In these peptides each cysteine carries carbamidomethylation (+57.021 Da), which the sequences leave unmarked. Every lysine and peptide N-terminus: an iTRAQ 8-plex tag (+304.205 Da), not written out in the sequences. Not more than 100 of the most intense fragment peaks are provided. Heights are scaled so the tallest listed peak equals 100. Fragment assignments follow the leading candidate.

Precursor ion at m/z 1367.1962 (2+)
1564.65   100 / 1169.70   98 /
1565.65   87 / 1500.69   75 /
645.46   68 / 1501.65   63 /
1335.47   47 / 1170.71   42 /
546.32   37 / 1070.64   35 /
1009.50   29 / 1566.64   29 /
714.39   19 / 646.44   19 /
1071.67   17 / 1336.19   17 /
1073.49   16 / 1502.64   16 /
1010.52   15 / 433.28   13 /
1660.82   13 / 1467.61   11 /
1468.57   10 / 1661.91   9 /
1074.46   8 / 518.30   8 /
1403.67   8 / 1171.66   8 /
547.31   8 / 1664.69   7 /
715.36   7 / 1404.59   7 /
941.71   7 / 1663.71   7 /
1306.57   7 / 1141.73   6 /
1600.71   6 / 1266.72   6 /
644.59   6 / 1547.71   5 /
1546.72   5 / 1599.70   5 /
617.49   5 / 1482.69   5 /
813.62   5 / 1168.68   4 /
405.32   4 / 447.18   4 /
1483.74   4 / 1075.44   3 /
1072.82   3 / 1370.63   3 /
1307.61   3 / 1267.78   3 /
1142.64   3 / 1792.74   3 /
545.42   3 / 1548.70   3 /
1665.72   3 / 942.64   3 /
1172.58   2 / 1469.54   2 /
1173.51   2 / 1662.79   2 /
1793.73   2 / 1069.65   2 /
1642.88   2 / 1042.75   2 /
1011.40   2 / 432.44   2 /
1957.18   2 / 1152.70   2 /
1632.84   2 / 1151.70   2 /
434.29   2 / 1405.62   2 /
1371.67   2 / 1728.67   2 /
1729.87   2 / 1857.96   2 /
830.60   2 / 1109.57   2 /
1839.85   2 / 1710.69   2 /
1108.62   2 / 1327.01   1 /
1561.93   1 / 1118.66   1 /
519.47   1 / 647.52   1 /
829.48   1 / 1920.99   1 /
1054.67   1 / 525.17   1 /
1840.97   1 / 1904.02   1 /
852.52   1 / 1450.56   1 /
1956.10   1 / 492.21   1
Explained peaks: -
Candidate: no confident match
Precursor neutral mass: 2732.378 Da

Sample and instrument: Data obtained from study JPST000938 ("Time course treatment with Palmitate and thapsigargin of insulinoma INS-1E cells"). The sample derives from Rattus rattus. Experimental condition: material: INS-1E insulinoma cells; strain: INS-1E. Digestion enzyme: trypsin. Instrument: LTQ Orbitrap Velos; fragmentation: CID. The fragment scans are low resolution (about ±0.5 m/z).